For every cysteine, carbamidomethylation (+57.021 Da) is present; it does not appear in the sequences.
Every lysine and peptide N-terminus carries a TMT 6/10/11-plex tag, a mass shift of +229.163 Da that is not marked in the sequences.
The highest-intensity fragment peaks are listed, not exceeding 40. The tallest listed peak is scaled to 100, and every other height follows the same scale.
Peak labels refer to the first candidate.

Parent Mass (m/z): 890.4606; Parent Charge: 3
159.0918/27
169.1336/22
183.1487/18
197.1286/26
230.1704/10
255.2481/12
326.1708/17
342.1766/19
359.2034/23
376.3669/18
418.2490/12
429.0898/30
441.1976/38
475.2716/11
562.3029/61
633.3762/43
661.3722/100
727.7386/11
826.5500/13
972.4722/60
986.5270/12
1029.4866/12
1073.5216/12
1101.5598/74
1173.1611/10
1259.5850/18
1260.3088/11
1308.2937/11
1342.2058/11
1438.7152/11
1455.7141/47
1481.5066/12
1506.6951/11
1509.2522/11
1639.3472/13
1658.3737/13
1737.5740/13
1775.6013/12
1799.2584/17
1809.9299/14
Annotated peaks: 359.2034 is y3, 972.4722 is y10, 1073.5216 is y11, 1259.5850 is y12, 1455.7141 is y14, 418.2490 is b2, 475.2716 is b3, 562.3029 is b4, 661.3722 is b5, 986.5270 is b8, 1101.5598 is b9, 342.1766 is y3-NH3, 633.3762 is a5, 169.1336 is int. VP-CO, 197.1286 is int. VP, 326.1708 is int. PLD, 441.1976 is int. PLDD, 159.0918 is Imm-W, 230.1704 is cleaved tag
Peptide call: TSGSVPLDDIPVWTPTAGASEPSR
Confidence: 90%
Other candidates: none in contention
Modifications: only the fixed ones; Theoretical neutral mass: 2668.3547 Da; Error: +2.0 ppm; Precursor neutral mass: 2668.360 Da; Order not shown by the fragments: T1-S2, P6-D8, P11-V12, P15-E21, P22-R24

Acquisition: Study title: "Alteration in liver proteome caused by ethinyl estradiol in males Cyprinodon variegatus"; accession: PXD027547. In terms of species, the sample is from Cyprinodon variegatus. Sample conditions: run type: fraction series; material: liver; sex: male; TMT mix: 5 ethinyl estradiol 100 ng/L pools and 5 solvent control (DMSO) pools; time: 7 days exposure. For digestion, trypsin was used. Instrument used: LTQ Orbitrap Elite.